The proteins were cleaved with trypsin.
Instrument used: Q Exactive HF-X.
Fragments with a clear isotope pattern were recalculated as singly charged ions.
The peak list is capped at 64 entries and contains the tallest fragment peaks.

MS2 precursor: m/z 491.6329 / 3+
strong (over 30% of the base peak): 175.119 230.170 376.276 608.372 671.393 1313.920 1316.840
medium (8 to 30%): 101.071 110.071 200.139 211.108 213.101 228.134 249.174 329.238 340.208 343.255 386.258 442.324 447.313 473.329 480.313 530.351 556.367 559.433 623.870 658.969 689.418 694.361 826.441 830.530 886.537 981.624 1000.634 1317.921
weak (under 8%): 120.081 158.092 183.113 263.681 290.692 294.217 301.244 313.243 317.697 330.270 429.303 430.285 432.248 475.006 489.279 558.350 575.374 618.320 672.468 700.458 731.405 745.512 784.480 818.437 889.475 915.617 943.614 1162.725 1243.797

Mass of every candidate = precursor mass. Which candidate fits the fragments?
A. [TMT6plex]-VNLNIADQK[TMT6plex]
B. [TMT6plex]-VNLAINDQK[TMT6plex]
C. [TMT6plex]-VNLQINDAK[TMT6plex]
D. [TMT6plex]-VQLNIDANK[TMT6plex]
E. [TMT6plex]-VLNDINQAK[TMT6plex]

Candidate E: [TMT6plex]-VLNDINQAK[TMT6plex]. Matches (b and y ions) = 3 for A, 3 for B, 4 for C, 2 for D and 9 for E.

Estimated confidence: confident
Assignments:
| m/z | ion |
|---|---|
| 376.28 | y1 |
| 447.31 | y2 |
| 575.37 | y3 |
| 689.42 | y4 |
| 329.24 | b1 |
| 442.32 | b2 |
| 556.37 | b3 |
| 671.39 | b4 |
| 784.48 | b5 |
| 429.30 | y2-H2O |
| 430.29 | y2-NH3 |
| 558.35 | y3-NH3 |
| 301.24 | a1 |
| 101.07 | imm Q |
| 230.17 | intact tag |